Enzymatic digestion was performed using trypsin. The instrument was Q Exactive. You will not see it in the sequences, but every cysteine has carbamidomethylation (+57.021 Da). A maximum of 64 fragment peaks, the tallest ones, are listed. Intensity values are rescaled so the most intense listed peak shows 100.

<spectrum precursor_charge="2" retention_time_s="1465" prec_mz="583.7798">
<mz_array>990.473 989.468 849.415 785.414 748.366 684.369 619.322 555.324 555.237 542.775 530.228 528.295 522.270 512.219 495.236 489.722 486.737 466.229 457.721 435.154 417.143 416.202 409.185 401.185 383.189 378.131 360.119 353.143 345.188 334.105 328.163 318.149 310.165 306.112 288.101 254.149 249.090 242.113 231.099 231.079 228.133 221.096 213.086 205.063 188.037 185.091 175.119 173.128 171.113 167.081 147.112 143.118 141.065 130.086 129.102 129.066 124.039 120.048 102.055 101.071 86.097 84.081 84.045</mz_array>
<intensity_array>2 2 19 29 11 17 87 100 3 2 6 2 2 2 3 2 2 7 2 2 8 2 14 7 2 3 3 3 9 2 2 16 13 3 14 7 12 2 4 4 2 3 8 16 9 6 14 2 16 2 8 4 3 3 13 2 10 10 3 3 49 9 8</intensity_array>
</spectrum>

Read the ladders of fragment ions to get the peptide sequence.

The precursor has m/z 583.7798 and charge 2+, which gives a neutral mass of 1165.545 Da.

y series read C-terminus first; origin at water plus a proton (19.018):
y1 175.119: +156.101 = R
y3 409.185: +234.066 = a gap, perhaps M(+15.99) + S
y4 522.270: +113.085 = L/I
y5 619.322: +97.052 = P
y6 748.366: +129.044 = E
y7 849.415: +101.049 = T
Mass difference, last y ion to MH+: 317.14 = a gap, perhaps M + W

Starting from a proton (1.007), the b series reads from the N-terminus:
b2 171.113: +170.106 = a gap, perhaps A + V, or G + L/I
b3 318.149: +147.036 = M(+15.99)

Reading, N- to C-terminus: [gap 170.106]M(+15.99)TEPL[gap 234.066]R (unresolved stretches are given as masses). L stands for leucine or isoleucine, which have the same mass.

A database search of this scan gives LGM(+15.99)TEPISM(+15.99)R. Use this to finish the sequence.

170.106 Da is LG, whose residues add up to 170.106.
234.066 Da is SM(+15.99), whose residues add up to 234.067.
The whole peptide comes to 1165.547 Da, against 1165.545 measured.

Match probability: 99%
Ion assignments:
| m/z | ion |
|---|---|
| 175.119 | y1 |
| 409.185 | y3 |
| 522.270 | y4 |
| 619.322 | y5 |
| 310.165 | y5++ |
| 748.366 | y6 |
| 849.415 | y7 |
| 171.113 | b2 |
| 318.149 | b3 |
| 345.188 | y3-CH4SO |
| 555.324 | y5-CH4SO |
| 684.369 | y6-CH4SO |
| 785.414 | y7-CH4SO |
| 416.202 | y7-H2O++ |
| 489.722 | y8-H2O++ |
| 989.468 | y9-CH4SO |
| 254.149 | b3-CH4SO |
| 401.185 | b4-H2O |
| 530.228 | b5-H2O |
| 143.118 | a2 |
| 205.063 | int(GM(+15.99)) |
| 213.086 | int(TE-H2O) |
| 221.096 | int(M(+15.99)T-CO) |
| 231.079 | int(M(+15.99)T-H2O) |
| 231.099 | int(TE) |
| 249.090 | int(M(+15.99)T) |
| 288.101 | int(GM(+15.99)T-H2O) |
| 306.112 | int(GM(+15.99)T) |
| 360.119 | int(M(+15.99)TE-H2O) |
| 378.131 | int(M(+15.99)TE) |
| 435.154 | int(GM(+15.99)TE) |
| 84.045 | Imm-E-H2O |
| 86.097 | Imm-L/I |
| 102.055 | Imm-E |
| 990.473 | y9-CH4SO iso1 |